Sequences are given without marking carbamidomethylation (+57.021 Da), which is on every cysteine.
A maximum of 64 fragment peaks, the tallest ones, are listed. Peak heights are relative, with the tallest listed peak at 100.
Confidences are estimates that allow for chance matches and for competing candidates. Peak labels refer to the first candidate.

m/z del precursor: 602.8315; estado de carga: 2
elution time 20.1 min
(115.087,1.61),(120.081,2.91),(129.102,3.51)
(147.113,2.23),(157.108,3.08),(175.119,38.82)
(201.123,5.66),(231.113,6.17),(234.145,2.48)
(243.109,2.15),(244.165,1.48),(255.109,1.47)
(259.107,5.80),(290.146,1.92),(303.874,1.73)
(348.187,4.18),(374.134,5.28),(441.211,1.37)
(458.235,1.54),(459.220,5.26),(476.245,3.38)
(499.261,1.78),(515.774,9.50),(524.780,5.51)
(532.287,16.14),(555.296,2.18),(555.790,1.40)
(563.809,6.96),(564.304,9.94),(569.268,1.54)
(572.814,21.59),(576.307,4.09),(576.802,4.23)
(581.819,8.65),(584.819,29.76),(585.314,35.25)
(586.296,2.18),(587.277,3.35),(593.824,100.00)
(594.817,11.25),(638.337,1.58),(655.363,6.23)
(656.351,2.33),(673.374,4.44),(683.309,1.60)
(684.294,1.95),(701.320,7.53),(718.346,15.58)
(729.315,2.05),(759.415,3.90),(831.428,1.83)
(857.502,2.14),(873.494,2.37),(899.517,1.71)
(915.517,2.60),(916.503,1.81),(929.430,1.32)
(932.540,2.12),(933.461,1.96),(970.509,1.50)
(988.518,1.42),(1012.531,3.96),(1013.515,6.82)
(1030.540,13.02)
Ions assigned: 120.081 is F immonium, 157.108 is y1-H2O, 175.119 is y1, 290.146 is y2, 499.261 is DNLR internal, 515.774 is b8++, 524.780 is y8++, 532.287 is b4, 593.824 is prec-H2O++, 655.363 is y5-H2O, 656.351 is y5-NH3, 673.374 is y5, 759.415 is b6, 915.517 is b7, 1012.531 is b8-H2O, 1013.515 is b8-NH3, 1030.540 is b8
Best match: RFIDNLRDR
Confidence in the match: 99%
Modifications: none
Chemical formula: C51H85N19O15
From protein: Collagen alpha-1(VI) chain (COL6A1, P12109)
Residues whose order the peaks leave open: F2-D4, N5-L6

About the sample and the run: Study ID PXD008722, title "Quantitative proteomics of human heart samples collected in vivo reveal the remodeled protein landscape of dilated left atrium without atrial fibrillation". The sample originates from Homo sapiens. Recorded for this sample: material: right atrium biopsy; clinical group: mitral valve regurgitation; fraction: 1. The digesting enzyme was trypsin. Mass spectrometer Q Exactive, fragmentation HCD.